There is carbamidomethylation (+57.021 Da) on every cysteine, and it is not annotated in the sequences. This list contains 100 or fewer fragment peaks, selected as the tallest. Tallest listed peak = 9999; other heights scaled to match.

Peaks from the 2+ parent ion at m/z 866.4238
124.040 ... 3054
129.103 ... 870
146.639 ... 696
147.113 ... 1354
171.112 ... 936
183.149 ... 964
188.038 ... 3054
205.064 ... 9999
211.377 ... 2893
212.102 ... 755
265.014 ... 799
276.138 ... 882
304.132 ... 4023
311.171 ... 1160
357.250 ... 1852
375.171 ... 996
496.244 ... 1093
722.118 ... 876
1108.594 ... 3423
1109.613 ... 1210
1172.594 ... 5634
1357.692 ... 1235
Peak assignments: 129.10: y1-H2O+; 147.11: y1+; 171.11: int VA; 205.06: b2+; 276.14: a3+; 304.13: b3+; 311.17: b4-CH4SO+; 357.25: y3+; 375.17: b4+; 1108.59: y11-CH4SO+; 1172.59: y11+; 1357.69: y13+
Candidate: GM[Oxidation]VAGQPLM[Oxidation]NGSEAPIK
Probability: 0.90
Mods: oxidation on M2 and oxidation on M9
Precursor error: -0.1 ppm
Bond coverage: 6 of 16
Taxon: Cupriavidus necator
Stretches of unproven order: G1-M2, G5-Q6, P7-A14, P15-I16

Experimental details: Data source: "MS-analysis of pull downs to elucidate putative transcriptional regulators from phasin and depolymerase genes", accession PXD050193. Organism of origin: Cupriavidus necator H16. Sample details: strain: Re2058/pCB113 (derived from H16); material: promoter pull-down eluate from crude protein extract; medium: mineral salts medium with canola oil and urea; treatment: promoter DNA pull-down. Peptides were generated by digestion with trypsin. Data were collected on Q Exactive HF. Note that fragments of known charge are reported as if singly charged.